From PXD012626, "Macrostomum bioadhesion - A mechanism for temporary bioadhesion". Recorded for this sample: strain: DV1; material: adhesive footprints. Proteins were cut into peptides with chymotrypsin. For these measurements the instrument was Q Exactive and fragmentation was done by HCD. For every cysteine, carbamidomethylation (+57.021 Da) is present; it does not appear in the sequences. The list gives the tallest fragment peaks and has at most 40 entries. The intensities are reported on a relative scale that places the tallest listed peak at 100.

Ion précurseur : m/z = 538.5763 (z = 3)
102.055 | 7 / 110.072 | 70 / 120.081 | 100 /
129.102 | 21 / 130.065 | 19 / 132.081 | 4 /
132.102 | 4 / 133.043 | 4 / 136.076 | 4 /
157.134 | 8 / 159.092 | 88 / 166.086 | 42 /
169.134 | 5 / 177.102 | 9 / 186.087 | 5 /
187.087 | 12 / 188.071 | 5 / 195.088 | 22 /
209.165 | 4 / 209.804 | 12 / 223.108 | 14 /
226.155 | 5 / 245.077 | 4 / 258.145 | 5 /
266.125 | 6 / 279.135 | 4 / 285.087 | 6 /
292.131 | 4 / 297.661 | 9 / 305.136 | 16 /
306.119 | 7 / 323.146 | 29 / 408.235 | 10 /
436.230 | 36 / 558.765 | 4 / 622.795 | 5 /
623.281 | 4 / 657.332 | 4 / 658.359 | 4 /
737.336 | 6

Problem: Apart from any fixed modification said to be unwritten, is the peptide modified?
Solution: Reportable modification: yes; oxidation on M11.

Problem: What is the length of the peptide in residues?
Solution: 13 amino acid residues.

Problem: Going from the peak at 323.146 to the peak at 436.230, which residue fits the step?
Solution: The match is leucine or isoleucine (L/I): gap 113.084, residue mass 113.084.

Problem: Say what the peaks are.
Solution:
y1 166.086
y2 223.108
b2 195.088
b3 323.146
b4 436.230
b6 737.336
b9^2 558.765
b10^2 622.795
b3-H2O 305.136
b3-NH3 306.119
a4 408.235
internal-GQ 186.087
internal-DE 245.077
internal-HQ 266.125
imm E 102.055
imm H 110.072
imm F 120.081
imm W 159.092

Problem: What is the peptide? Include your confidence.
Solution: HGQLWDELHQM(ox)GF (99%)